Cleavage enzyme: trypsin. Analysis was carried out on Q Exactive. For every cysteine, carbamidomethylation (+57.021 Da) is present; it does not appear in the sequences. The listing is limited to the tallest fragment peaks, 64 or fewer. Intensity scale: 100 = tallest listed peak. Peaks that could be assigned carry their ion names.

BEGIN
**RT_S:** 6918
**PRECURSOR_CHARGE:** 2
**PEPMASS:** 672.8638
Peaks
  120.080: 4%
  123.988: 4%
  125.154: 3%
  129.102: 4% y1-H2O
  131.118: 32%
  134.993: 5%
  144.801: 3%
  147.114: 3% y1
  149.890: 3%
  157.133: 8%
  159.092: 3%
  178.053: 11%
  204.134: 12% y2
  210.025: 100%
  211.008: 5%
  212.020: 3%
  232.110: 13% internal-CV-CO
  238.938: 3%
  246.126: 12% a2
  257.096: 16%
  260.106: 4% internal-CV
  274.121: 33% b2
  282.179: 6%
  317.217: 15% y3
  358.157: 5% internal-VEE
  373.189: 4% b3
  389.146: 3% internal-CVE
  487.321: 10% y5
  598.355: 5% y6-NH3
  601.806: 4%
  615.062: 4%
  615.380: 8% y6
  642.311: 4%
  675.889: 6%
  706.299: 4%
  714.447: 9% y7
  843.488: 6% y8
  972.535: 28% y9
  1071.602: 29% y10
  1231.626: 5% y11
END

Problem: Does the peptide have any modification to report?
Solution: Negative.

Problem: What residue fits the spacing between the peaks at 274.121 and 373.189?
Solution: The separation is 99.068, consistent with valine (V) at residue mass 99.068.

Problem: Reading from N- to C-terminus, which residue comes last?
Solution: Lysine (K).

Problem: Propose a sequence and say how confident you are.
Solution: LCVEEVQGILGK
Assignment confidence: very strong

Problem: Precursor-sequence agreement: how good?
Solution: The error is +0.9 ppm, given a calculated m/z of 672.8632.

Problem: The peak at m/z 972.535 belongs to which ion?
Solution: m/z 972.535 represents y9, namely the last 9 residues (EEVQGILGK), charge 1+.